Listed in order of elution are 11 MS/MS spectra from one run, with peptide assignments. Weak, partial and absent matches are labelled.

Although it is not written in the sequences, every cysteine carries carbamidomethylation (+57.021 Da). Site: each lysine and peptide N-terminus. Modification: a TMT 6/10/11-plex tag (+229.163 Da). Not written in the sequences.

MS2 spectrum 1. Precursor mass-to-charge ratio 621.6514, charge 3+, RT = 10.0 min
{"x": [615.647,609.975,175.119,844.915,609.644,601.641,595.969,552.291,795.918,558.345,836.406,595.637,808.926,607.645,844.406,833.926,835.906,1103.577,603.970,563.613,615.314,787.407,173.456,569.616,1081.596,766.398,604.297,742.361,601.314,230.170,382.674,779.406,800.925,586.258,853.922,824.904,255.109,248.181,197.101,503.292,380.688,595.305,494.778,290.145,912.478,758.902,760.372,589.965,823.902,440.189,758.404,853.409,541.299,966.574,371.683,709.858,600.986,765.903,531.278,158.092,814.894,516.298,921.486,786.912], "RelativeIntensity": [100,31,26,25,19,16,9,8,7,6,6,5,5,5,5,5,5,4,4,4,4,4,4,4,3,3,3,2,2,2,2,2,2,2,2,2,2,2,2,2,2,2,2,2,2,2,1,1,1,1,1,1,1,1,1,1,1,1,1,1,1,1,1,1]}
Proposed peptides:
- YKSEDEANRDR + a sodium ion in place of a proton (+21.982 Da) (site open): very weak, 30%
- none of these: moderate, 70%
Ion assignments: 175.119: y1, 290.145: y2, 760.372: y6, 380.688: y6²⁺, 494.778: b4²⁺, 1103.577: b5, 552.291: b5²⁺, 787.407: b9²⁺, 844.915: b10²⁺, 158.092: y1-NH3, 742.361: y6-H2O, 371.683: y6-H2O²⁺, 835.906: b10-H2O²⁺, 836.406: b10-NH3²⁺, 615.647: p-H2O³⁺, 230.170: tag ion

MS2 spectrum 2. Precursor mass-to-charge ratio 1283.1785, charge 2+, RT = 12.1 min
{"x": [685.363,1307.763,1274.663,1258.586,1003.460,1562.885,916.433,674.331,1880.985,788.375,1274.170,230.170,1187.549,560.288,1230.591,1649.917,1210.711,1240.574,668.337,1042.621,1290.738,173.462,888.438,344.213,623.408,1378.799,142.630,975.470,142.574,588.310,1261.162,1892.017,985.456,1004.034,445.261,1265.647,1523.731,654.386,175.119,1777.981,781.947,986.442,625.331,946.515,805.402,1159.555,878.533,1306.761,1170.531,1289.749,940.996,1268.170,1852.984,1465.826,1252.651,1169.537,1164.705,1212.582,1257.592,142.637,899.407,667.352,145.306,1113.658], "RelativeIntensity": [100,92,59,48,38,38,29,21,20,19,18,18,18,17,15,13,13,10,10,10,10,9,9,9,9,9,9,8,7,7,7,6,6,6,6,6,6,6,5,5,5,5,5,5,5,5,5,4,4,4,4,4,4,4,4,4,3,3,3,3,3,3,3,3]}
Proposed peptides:
- NTN[Deamidated]NNQSPSAPPAKPPSTQR: strong, 85%
- NTNN[Deamidated]NQSPSAPPAKPPSTQR: very weak, 15%
The site of the modification is ambiguous.
Mods: deamidation on N3 | Precursor mass error: +3.0 ppm | Protein: A-kinase anchor protein 4 (AKAP4, Q5JQC9)
Ion assignments under the best match: 175.119: y1, 588.310: y5, 685.363: y6, 1042.621: y7, 1113.658: y8, 1210.711: y9, 1307.763: y10, 654.386: y10²⁺, 1378.799: y11, 1465.826: y12, 1562.885: y13, 781.947: y13²⁺, 1649.917: y14, 1777.981: y15, 1892.017: y16, 946.515: y16²⁺, 344.213: b1, 445.261: b2, 560.288: b3, 674.331: b4, 788.375: b5, 916.433: b6, 1003.460: b7, 1187.549: b9, 1258.586: b10, 1523.731: b13, 1880.985: b14, 940.996: b14²⁺, 667.352: y6-H2O, 668.337: y6-NH3, 1289.749: y10-H2O, 1290.738: y10-NH3, 899.407: b6-NH3, 985.456: b7-H2O, 986.442: b7-NH3, 1169.537: b9-H2O, 1170.531: b9-NH3, 1240.574: b10-H2O, 888.438: a6, 975.470: a7, 1159.555: a9, 1230.591: a10, 1852.984: a14, 1274.170: p-H2O²⁺, 1274.663: p-NH3²⁺, 623.408: int PPAK, 230.170: tag ion

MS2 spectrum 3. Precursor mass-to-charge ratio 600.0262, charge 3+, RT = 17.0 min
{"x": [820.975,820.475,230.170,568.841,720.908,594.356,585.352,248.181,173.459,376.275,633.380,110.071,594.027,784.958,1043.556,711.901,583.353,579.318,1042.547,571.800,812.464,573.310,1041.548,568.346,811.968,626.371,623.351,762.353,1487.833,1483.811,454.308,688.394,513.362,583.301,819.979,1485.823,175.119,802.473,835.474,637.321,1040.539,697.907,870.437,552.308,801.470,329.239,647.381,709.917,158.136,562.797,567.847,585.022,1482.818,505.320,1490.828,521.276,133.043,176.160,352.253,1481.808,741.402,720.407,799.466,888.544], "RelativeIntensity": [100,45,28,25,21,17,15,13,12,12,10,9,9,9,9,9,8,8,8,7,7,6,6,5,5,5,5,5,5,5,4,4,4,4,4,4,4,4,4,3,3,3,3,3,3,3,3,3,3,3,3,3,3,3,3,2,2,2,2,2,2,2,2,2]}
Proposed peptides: no reliable match

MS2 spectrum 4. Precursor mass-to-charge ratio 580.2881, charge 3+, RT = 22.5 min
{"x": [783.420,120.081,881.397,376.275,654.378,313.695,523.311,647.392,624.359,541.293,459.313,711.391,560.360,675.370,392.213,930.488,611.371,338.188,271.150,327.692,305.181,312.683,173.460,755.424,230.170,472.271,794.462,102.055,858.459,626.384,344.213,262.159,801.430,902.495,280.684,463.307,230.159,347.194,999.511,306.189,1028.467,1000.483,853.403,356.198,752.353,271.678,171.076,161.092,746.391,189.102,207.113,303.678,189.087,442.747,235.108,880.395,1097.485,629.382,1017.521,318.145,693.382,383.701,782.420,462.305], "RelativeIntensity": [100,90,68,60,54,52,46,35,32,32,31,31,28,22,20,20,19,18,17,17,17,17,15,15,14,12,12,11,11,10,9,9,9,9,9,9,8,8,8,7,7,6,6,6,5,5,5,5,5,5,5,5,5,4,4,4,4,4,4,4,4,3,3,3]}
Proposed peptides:
- NQS[Phospho]LEFSTM[Oxidation]K: very strong, 99%
Mods: phosphorylation on S3 and oxidation on M9 | Precursor mass error: +0.6 ppm | Protein: A-kinase anchor protein 4 (AKAP4, Q5JQC9)
Ion assignments: 376.275: y1, 523.311: y2, 262.159: y2²⁺, 624.359: y3, 312.683: y3²⁺, 711.391: y4, 356.198: y4²⁺, 858.459: y5, 344.213: b1, 472.271: b2, 752.353: b4, 881.397: b5, 1028.467: b6, 459.313: y2-CH4SO, 230.159: y2-CH4SO²⁺, 560.360: y3-CH4SO, 280.684: y3-CH4SO²⁺, 303.678: y3-H2O²⁺, 647.392: y4-CH4SO, 693.382: y4-H2O, 347.194: y4-H2O²⁺, 794.462: y5-CH4SO, 541.293: b3-H3PO4, 654.378: b4-H3PO4, 783.420: b5-H3PO4, 930.488: b6-H3PO4, 1017.521: b7-H3PO4, 1097.485: b7-H2O, 853.403: a5, 161.092: int ST-CO, 171.076: int ST-H2O, 189.087: int ST, 207.113: int FS-CO, 235.108: int FS, 102.055: immonium E, 120.081: immonium F, 230.170: tag ion

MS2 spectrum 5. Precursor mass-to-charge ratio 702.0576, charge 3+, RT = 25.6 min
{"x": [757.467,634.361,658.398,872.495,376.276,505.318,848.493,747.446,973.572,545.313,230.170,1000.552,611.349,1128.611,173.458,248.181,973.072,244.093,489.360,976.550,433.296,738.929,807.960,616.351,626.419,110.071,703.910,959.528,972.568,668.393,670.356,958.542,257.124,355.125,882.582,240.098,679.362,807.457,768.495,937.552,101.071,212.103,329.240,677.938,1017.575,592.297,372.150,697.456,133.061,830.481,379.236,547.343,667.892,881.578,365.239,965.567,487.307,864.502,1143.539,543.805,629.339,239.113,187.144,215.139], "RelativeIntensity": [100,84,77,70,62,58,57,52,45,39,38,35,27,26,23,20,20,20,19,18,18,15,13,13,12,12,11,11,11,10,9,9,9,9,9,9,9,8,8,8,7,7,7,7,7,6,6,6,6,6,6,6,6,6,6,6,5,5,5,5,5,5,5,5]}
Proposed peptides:
- VTDLVN[Deamidated]QQQTLEEK: very strong, 99%
Mods: deamidation on N6 | Precursor mass error: +2.1 ppm | Protein: Outer dense fiber protein 2 (ODF2, Q5BJF6)
Ion assignments: 376.276: y1, 505.318: y2, 634.361: y3, 747.446: y4, 848.493: y5, 976.550: y6, 329.240: b1, 545.313: b3, 658.398: b4, 757.467: b5, 872.495: b6, 1000.552: b7, 1128.611: b8, 487.307: y2-H2O, 616.351: y3-H2O, 830.481: y5-H2O, 958.542: y6-H2O, 959.528: y6-NH3, 543.805: y7-H2O²⁺, 187.144: int TL-CO, 215.139: int TL, 244.093: int N[Deamidated]Q, 257.124: int QQ, 372.150: int N[Deamidated]QQ, 101.071: immonium Q, 230.170: tag ion

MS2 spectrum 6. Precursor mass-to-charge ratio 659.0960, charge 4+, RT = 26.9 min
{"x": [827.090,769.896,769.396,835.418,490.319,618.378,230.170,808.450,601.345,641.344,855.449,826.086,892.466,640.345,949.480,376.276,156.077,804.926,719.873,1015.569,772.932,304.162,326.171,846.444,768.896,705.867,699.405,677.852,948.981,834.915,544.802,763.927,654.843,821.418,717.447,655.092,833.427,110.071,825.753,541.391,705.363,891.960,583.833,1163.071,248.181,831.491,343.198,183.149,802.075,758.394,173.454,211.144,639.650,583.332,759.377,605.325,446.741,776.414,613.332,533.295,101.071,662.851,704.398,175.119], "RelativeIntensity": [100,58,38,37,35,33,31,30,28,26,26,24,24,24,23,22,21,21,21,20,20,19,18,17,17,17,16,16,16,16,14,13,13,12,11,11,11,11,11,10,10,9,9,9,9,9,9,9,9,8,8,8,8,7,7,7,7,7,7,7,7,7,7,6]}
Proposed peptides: unknown

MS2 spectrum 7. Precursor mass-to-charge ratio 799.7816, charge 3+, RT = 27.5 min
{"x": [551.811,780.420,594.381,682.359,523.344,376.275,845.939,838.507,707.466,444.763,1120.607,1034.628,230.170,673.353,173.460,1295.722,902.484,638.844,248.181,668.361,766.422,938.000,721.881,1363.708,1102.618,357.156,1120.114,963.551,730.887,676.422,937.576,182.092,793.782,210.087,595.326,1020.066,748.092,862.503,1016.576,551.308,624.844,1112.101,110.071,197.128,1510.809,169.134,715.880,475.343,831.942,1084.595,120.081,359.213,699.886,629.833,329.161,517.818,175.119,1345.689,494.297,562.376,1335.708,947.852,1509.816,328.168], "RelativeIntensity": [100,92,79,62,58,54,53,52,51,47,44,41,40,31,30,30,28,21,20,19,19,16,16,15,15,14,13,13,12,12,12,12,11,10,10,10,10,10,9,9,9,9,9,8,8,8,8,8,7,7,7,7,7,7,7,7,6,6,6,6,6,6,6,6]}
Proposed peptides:
- EGKDVN[Deamidated]SSSPVMLAFK: very strong, 99%
Mods: deamidation on N6 | Precursor mass error: -0.0 ppm | Protein: Translin-associated protein X (TSNAX, Q99598)
Ion assignments: 376.275: y1, 523.344: y2, 594.381: y3, 707.466: y4, 838.507: y5, 937.576: y6, 1034.628: y7, 517.818: y7²⁺, 1295.722: y10, 1509.816: y12, 1020.066: y15²⁺, 359.213: b1, 444.763: b4²⁺, 494.297: b5²⁺, 1102.618: b6, 551.811: b6²⁺, 595.326: b7²⁺, 638.844: b8²⁺, 1363.708: b9, 682.359: b9²⁺, 730.887: b10²⁺, 780.420: b11²⁺, 845.939: b12²⁺, 902.484: b13²⁺, 938.000: b14²⁺, 1084.595: b6-H2O, 629.833: b8-H2O²⁺, 1345.689: b9-H2O, 673.353: b9-H2O²⁺, 721.881: b10-H2O²⁺, 1335.708: a9, 793.782: p-H2O³⁺, 169.134: int PV-CO, 197.128: int PV, 328.168: int PVM, 120.081: immonium F, 230.170: tag ion, 1510.809: y12 M+1

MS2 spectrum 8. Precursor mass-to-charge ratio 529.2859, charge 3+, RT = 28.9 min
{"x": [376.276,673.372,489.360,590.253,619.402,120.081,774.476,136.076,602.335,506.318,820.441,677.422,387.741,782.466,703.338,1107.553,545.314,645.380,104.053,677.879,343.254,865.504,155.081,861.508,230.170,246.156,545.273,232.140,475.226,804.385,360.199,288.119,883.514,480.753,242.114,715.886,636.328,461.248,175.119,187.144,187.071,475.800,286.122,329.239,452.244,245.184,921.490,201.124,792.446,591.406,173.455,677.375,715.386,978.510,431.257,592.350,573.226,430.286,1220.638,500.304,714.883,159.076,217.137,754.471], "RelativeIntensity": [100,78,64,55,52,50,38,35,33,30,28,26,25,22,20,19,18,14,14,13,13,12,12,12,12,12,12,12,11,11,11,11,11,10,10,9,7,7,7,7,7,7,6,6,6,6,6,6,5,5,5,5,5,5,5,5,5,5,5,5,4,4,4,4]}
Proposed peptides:
- IYLYTLN[Deamidated]DNAR: very strong, 98%
Mods: deamidation on N7 | Precursor mass error: +0.5 ppm | Protein: Fibronectin (FN1, P02751)
Ion assignments: 175.119: y1, 246.156: y2, 360.199: y3, 475.226: y4, 590.253: y5, 703.338: y6, 804.385: y7, 343.254: b1, 506.318: b2, 619.402: b3, 782.466: b4, 883.514: b5, 573.226: y5-NH3, 865.504: b5-H2O, 591.406: a3, 754.471: a4, 136.076: immonium Y, 230.170: tag ion

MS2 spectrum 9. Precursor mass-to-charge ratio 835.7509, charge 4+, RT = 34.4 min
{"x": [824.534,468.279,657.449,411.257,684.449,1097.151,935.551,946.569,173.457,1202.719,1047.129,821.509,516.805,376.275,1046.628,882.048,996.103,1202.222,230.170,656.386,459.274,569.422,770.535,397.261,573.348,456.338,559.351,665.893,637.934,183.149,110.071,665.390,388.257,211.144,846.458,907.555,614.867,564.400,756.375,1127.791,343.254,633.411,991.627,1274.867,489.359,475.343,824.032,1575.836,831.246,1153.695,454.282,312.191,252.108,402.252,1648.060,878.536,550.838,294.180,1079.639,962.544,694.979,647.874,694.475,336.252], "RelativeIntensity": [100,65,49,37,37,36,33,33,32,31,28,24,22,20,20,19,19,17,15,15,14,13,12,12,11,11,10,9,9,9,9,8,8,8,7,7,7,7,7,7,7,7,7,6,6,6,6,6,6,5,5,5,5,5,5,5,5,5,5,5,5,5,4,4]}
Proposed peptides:
- LILN[Deamidated]HNPLTTVEDPYLFKLPALK with an M+2 precursor: strong, 90%
Mods: deamidation on N4
Ion assignments: 376.275: y1, 489.359: y2, 657.449: y4, 770.535: y5, 1127.791: y6, 564.400: y6²⁺, 1274.867: y7, 637.934: y7²⁺, 694.475: y8²⁺, 1648.060: y10, 824.534: y10²⁺, 882.048: y11²⁺, 946.569: y12²⁺, 996.103: y13²⁺, 1046.628: y14²⁺, 1097.151: y15²⁺, 1153.695: y16²⁺, 1202.222: y17²⁺, 343.254: b1, 456.338: b2, 569.422: b3, 684.449: b4, 821.509: b5, 411.257: b5²⁺, 935.551: b6, 468.279: b6²⁺, 516.805: b7²⁺, 573.348: b8²⁺, 402.252: b5-H2O²⁺, 459.274: b6-H2O²⁺, 614.867: b9-H2O²⁺, 665.390: b10-H2O²⁺, 907.555: a6, 183.149: int PL-CO, 211.144: int PL, 252.108: int HN, 294.180: int PLT-H2O, 312.191: int PLT, 878.536: int PYLFK, 110.071: immonium H, 230.170: tag ion, 665.893: b10-H2O²⁺ M+1, 694.979: y8²⁺ M+1, 1047.129: y14²⁺ M+1, 1202.719: y17²⁺ M+1

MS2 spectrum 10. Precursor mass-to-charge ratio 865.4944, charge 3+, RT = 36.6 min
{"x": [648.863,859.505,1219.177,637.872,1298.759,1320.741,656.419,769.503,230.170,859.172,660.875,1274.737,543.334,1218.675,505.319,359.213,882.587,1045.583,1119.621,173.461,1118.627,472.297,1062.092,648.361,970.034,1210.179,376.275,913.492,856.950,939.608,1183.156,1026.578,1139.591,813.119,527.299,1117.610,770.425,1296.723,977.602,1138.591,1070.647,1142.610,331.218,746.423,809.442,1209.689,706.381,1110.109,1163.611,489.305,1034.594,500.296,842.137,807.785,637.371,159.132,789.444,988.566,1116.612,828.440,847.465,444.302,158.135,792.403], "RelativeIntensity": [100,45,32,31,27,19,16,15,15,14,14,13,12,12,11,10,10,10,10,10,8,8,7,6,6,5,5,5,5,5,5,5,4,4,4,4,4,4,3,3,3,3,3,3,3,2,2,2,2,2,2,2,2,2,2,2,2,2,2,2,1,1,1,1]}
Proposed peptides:
- ELAILLGMLDPAEKDEK plus a sodium ion in place of a proton (+21.982 Da), site not determined: strong, 90%
Protein: Peroxiredoxin-6 (PRDX6, P30041)
Ion assignments: 376.275: y1, 505.319: y2, 977.602: y4, 489.305: y4²⁺, 1274.737: y7, 637.872: y7²⁺, 706.381: y8²⁺, 828.440: y10²⁺, 856.950: y11²⁺, 913.492: y12²⁺, 970.034: y13²⁺, 1026.578: y14²⁺, 1062.092: y15²⁺, 1118.627: y16²⁺, 359.213: b1, 472.297: b2, 543.334: b3, 656.419: b4, 769.503: b5, 882.587: b6, 939.608: b7, 1070.647: b8, 1320.741: b10, 1045.583: b15²⁺, 1110.109: b16²⁺, 331.218: a1, 444.302: a2, 770.425: int PAEKD, 230.170: tag ion

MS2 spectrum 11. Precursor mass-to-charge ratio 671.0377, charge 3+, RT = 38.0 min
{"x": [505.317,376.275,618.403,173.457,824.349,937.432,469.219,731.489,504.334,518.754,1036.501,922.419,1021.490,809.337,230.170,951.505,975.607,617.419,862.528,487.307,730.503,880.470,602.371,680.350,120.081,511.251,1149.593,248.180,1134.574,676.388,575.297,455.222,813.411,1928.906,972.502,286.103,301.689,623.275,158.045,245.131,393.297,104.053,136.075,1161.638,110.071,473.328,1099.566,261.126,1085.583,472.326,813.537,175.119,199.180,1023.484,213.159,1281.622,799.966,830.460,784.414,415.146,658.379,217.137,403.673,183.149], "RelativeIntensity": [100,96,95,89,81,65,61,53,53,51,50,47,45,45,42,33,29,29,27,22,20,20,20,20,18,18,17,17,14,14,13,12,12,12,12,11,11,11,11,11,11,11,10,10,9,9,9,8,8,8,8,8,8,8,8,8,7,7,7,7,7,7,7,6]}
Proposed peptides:
- M[Oxidation]DMSNIVLMLIQ[Deamidated]K: moderate, 65%
- MDM[Oxidation]SNIVLMLIQ[Deamidated]K: very weak, 30%
The site of the modification is ambiguous.
Protein: A-kinase anchor protein 4 (AKAP4, Q5JQC9)
Ion assignments under the best match: 376.275: y1, 505.317: y2, 618.403: y3, 731.489: y4, 862.528: y5, 975.607: y6, 623.275: b3, 824.349: b5, 937.432: b6, 1036.501: b7, 1149.593: b8, 487.307: y2-H2O, 972.502: b7-CH4SO, 1085.583: b8-CH4SO, 104.053: immonium M, 230.170: tag ion

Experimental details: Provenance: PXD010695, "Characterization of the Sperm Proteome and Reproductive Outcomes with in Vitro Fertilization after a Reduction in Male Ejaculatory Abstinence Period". The sample was taken from Homo sapiens. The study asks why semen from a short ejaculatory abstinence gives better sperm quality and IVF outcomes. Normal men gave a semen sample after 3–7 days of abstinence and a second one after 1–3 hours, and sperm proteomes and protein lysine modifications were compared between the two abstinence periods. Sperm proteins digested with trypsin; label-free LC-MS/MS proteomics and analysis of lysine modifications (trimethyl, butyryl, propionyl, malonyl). Experimental condition: material: sperm from semen; clinical group: normal. Proteolytic enzyme: trypsin. MS/MS on Orbitrap Fusion, fragmentation by HCD.